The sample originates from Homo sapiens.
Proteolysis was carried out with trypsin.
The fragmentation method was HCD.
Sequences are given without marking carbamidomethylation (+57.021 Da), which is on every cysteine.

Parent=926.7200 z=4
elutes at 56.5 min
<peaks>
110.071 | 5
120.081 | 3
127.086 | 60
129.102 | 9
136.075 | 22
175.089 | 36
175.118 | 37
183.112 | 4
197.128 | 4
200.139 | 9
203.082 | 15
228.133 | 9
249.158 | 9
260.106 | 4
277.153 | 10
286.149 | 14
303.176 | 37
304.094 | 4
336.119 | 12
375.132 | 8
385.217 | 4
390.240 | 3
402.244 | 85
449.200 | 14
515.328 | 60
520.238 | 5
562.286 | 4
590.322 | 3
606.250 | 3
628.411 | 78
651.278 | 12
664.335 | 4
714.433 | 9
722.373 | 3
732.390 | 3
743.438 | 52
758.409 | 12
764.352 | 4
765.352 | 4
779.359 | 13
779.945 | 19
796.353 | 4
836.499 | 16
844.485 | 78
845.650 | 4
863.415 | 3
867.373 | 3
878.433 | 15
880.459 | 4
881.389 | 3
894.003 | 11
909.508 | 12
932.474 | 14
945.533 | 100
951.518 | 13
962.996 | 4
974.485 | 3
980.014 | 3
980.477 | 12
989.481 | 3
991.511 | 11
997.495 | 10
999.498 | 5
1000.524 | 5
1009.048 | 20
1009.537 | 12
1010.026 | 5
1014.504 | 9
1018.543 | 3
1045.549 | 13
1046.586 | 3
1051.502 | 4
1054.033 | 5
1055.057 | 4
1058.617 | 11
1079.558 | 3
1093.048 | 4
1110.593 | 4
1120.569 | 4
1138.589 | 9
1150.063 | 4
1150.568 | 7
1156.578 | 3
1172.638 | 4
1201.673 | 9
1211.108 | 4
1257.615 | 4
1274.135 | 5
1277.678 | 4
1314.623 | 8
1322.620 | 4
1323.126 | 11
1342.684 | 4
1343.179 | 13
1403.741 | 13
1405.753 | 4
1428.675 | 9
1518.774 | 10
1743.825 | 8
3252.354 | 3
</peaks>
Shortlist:
#1 [Acetyl]-DGSDPYQEPKRRGIFRQIDSGSNLTTDLIVQR - probable, 90%
Modified residues: acetylation on the N-terminus; Molecular formula: C158H255N49O54; Calculated monoisotopic mass: 3702.8714 Da; Mass error: -5.5 ppm; Source protein: Ethanolamine-phosphate cytidylyltransferase (PCYT2, Q99447); Residues: 317-348; Protein's organism: Homo sapiens; Precursor neutral mass: 3702.851 Da; Order taken from the database: D1-R16, Q17-I18, S20-N23
Peak annotations: 120.081 is F immonium; 136.075 is Y immonium; 175.118 is y1; 200.139 is internal-NL-CO; 228.133 is internal-NL; 286.149 is y2-NH3; 303.176 is y2; 385.217 is y3-NH3; 402.244 is y3; 515.328 is y4; 628.411 is y5; 743.438 is y6; 844.485 is y7; 880.459 is y16^2; 945.533 is y8; 1058.617 is y9; 1257.615 is b22-H2O^2; 1314.623 is b23-H2O^2; 1403.741 is y13; 1518.774 is y14